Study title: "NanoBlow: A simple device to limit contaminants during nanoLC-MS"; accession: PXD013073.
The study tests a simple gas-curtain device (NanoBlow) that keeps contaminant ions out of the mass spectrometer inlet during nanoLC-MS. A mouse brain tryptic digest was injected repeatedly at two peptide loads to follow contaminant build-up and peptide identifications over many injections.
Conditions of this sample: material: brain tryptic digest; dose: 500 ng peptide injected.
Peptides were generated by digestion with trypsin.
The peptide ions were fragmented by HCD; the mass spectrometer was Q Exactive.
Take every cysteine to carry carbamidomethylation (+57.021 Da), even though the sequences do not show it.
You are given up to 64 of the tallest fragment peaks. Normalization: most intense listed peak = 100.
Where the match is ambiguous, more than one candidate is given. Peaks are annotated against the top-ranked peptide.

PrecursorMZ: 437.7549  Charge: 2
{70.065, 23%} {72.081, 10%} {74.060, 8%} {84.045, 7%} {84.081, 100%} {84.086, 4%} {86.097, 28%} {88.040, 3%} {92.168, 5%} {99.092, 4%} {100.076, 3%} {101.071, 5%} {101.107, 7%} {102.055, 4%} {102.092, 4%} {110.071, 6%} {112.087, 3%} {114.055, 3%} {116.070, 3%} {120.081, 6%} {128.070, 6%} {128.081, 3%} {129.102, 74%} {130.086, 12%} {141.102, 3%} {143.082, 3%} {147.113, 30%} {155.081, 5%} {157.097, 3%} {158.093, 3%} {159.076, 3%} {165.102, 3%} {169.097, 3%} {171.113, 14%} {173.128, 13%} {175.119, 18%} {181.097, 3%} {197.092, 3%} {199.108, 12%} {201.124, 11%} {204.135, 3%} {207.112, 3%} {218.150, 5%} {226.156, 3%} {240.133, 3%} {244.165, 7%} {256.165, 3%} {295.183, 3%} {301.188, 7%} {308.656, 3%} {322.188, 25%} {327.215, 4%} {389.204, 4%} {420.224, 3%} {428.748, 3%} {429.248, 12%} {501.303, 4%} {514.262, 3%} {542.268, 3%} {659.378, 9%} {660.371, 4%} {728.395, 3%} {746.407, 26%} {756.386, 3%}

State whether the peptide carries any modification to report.
The answer is no.

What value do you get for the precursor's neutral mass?
The expression (m/z − 1.00728) × 2 evaluates to 873.495 Da.

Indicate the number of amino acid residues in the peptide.
9 amino acid residues.

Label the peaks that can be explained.
70.065 imm(P); 72.081 imm(V); 74.060 imm(T); 84.081 imm(K-NH3); 101.107 a1; 129.102 y1-H2O; 130.086 y1-NH3; 147.113 y1; 199.108 b2-NH3; 226.156 y2-H2O; 244.165 y2; 301.188 y3; 428.748 prec-H2O++; 429.248 prec-NH3++; 501.303 y5; 659.378 y7; 728.395 b8; 746.407 y8

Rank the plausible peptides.
KSSATVGPK
Reliability: 0.99

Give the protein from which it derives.
Histone H2AX (H2ax, P27661), residues 120 to 128.

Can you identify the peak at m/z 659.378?
The ion observed at m/z 659.378 is y7. It represents the last 7 residues (SATVGPK), charge 1+.

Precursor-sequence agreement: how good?
Expected m/z 437.7533; deviation +3.7 ppm.